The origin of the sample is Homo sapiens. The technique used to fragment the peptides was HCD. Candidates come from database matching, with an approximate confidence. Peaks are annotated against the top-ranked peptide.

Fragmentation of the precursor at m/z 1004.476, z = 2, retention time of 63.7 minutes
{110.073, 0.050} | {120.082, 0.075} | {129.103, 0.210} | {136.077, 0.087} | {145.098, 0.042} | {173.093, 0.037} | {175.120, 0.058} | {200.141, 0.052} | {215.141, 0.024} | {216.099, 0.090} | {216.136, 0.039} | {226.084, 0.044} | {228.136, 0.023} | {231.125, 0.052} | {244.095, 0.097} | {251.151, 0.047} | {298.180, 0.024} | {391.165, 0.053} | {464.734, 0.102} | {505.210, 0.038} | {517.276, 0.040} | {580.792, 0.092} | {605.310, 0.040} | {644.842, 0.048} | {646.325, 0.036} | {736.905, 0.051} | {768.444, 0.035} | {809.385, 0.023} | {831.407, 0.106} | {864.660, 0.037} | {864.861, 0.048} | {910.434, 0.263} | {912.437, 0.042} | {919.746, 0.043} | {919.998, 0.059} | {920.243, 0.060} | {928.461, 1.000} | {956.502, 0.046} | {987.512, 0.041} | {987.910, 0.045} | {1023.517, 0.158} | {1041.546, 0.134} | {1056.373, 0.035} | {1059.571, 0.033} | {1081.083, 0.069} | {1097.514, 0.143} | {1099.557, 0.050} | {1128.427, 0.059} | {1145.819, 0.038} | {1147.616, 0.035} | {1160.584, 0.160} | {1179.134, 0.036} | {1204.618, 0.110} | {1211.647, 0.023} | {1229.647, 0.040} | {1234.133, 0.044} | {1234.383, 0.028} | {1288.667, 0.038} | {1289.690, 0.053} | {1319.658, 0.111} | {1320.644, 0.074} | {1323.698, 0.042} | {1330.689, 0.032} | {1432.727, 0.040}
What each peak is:
mz,ion
136.08,imm. Y
175.12,y1
215.14,int(TL)
464.73,y8^2
605.31,y5
831.41,y7
928.46,y8
1041.55,y9
1204.62,y10
1432.73,y12
Interpretation: [Carbamyl]-TLC[Carbamidomethyl]GTLDYLPPEMIEGR, 90%
Molecular formula: C86H138N22O29S2
Calculated monoisotopic mass: 2006.9441 Da
Matched intensity: 34%
Backbone bonds with an ion: 7 of 16
Source protein: Aurora kinase A (AURKA, O14965)
Location: 288-304
Precursor neutral mass: 2006.937 Da
Stretches of unproven order: T1-T5, L6-D7, P11-E12, M13-G16